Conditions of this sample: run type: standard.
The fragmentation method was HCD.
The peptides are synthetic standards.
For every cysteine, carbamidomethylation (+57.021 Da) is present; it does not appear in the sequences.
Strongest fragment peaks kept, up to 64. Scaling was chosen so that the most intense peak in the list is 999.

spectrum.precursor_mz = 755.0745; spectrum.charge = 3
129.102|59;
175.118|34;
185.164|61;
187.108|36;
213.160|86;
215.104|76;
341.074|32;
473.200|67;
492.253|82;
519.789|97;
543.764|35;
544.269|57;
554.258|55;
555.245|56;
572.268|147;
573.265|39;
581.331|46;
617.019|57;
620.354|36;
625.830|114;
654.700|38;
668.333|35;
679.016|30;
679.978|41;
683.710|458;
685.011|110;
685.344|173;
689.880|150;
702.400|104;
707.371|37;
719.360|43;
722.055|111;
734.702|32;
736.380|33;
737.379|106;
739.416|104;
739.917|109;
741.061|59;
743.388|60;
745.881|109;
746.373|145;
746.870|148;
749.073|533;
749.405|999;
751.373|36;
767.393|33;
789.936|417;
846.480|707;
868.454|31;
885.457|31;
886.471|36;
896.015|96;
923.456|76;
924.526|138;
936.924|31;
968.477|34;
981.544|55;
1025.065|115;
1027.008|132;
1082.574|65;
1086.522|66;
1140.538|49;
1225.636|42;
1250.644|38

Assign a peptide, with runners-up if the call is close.
- VDSNGVITVKPDFTGLKGPYR	0.99

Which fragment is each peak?
175.118 (y1); 185.164 (int VI-28); 187.108 (a2); 213.160 (int VI); 215.104 (b2); 473.200 (b5); 492.253 (y4); 519.789 (y9(2+)); 544.269 (a6); 554.258 (b6-18); 555.245 (b6-17); 572.268 (b6); 620.354 (y5); 625.830 (y11(2+)); 654.700 (y18(3+)); 668.333 (b7-17); 683.710 (y19(3+)); 685.344 (b7); 689.880 (y12(2+)); 722.055 (y20(3+)); 737.379 (b14(2+)); 739.416 (y13(2+)); 739.917 (y13(2+) M+1); 749.073 (prec-18(3+)); 749.405 (prec-17(3+)); 789.936 (y14(2+)); 846.480 (y15(2+)); 868.454 (b9-17); 885.457 (b9); 886.471 (b17(2+)); 896.015 (y16(2+)); 924.526 (y17(2+)); 981.544 (y18(2+)); 1025.065 (y19(2+)); 1082.574 (y20(2+)); 1225.636 (b12); 1250.644 (y11)